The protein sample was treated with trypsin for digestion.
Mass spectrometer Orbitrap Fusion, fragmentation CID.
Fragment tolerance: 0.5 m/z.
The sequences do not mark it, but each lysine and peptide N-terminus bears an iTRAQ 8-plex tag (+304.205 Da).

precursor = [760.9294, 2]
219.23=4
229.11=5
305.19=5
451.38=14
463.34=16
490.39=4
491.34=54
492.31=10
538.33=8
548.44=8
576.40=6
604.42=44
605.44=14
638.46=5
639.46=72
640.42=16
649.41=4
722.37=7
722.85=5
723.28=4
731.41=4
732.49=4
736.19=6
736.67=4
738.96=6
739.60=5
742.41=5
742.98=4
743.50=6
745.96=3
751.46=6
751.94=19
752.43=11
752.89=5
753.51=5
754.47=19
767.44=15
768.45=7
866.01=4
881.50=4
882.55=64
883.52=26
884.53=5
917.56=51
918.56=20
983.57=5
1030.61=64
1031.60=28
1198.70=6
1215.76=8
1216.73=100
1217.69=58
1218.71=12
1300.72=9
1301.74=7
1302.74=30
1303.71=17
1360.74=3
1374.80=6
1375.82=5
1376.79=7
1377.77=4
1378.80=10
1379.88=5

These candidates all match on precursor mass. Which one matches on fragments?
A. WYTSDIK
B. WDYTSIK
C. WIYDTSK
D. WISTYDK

WIYDTSK, choice C. b and y ion matches: 3 for A, 4 for B, 11 for C and 5 for D.

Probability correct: 98%
Fragment matches: 451.38 -> y1, 463.34 -> a1, 491.34 -> b1, 492.31 -> b1 isotope, 538.33 -> y2, 576.40 -> a2, 604.42 -> b2, 605.44 -> b2 isotope, 639.46 -> y3, 640.42 -> y3 isotope, 739.60 -> a3, 751.94 -> precursor-H2O++, 754.47 -> y4, 767.44 -> b3, 768.45 -> b3 isotope, 882.55 -> b4, 883.52 -> b4 isotope, 917.56 -> y5, 918.56 -> y5 isotope, 983.57 -> b5, 1030.61 -> y6, 1031.60 -> y6 isotope